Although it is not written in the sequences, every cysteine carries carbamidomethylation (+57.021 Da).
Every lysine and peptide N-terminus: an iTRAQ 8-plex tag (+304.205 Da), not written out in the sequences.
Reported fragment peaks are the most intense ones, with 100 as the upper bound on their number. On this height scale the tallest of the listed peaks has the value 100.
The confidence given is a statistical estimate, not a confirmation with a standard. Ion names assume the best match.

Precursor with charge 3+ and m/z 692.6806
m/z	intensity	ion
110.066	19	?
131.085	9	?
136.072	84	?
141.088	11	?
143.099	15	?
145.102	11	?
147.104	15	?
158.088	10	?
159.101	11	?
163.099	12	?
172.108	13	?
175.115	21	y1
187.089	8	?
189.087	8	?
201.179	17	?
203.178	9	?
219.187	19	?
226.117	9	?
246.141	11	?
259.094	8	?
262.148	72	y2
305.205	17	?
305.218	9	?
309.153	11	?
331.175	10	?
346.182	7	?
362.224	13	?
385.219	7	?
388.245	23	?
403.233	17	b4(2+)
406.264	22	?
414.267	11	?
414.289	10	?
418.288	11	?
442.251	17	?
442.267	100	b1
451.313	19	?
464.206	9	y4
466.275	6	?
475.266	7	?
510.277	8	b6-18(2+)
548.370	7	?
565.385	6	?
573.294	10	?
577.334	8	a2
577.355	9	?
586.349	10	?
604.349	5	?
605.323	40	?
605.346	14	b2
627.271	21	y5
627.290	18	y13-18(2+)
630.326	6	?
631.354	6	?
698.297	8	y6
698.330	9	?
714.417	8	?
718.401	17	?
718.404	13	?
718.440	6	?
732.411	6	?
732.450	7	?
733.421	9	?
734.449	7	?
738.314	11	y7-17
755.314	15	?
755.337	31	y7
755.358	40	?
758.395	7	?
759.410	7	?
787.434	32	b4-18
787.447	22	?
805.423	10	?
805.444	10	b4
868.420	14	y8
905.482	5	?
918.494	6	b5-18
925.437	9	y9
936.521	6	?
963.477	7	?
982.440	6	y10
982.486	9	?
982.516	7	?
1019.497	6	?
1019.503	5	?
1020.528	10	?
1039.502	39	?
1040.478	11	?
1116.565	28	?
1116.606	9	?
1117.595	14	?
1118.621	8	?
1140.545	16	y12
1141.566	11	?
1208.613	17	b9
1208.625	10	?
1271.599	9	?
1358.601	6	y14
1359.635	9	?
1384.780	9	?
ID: HYLSMTGGGLGAYSDSR
Match probability: 99%
Lower-ranked matches: nothing close
Mass error: +7.3 ppm | Explained intensity: 31% | Source protein: Aminotransferase class I/classII large domain-containing protein (Ahy_A05g025185, A0A444Z767) | Protein positions: 91-107 | Species: Arachis hypogaea | Neutral mass: 2075.020 Da

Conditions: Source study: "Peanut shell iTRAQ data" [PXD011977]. Source organism: Arachis hypogaea. Sample conditions: run type: fraction series; material: shell; extract: high-pH reversed-phase peptide fraction; itraq channels: mixed treatment conditions. Enzyme: trypsin. Analysis was carried out on TripleTOF 5600.